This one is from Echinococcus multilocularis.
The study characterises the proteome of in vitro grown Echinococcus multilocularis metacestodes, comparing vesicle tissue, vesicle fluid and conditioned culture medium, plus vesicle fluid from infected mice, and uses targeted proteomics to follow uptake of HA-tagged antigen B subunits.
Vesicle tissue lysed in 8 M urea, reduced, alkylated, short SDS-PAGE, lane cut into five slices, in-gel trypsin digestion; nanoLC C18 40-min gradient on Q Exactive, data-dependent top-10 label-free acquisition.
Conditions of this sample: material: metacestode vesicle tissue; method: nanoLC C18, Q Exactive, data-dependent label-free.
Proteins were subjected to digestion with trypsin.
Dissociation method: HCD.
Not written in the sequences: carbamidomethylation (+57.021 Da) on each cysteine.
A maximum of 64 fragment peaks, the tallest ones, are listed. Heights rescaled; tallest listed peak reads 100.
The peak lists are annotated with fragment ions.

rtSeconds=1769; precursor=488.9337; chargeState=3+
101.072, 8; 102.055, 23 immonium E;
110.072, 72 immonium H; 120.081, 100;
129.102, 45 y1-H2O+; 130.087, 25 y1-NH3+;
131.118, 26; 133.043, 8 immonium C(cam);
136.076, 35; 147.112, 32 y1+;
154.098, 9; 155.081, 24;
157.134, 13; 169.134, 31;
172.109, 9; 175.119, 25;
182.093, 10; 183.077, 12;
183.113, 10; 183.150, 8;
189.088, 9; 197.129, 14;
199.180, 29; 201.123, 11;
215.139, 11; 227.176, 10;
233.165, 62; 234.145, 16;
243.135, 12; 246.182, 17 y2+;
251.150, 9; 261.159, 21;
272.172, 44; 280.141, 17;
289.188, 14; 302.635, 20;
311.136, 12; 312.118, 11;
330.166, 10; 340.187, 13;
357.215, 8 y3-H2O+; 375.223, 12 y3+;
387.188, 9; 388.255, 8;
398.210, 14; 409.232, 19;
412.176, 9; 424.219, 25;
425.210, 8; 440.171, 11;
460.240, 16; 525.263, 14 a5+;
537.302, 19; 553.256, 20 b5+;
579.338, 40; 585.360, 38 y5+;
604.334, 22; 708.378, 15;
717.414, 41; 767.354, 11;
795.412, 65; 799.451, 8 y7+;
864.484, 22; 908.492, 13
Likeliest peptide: LCAAHIVDPIEVK (confident, 99%)
Elemental formula: C65H109N17O19S; Error: -0.9 ppm; Explained intensity: 24%; Cleavages seen: 6 of 12; From protein: BTB:POZ domain containing protein (EmuJ_000201500, A0A087W0V9); Residues: 226-238; Protein's organism: Echinococcus multilocularis; Neutral mass: 1463.779 Da; Stretches of unproven order: L1-H5, V7-D8, P9-I10
Probable co-eluting peptide: IFLTDVAAK (2+, m/z 489.29): b2+ 261.159, y3+ 289.188, y4+ 388.255, y7+ 717.414, y8+ 864.484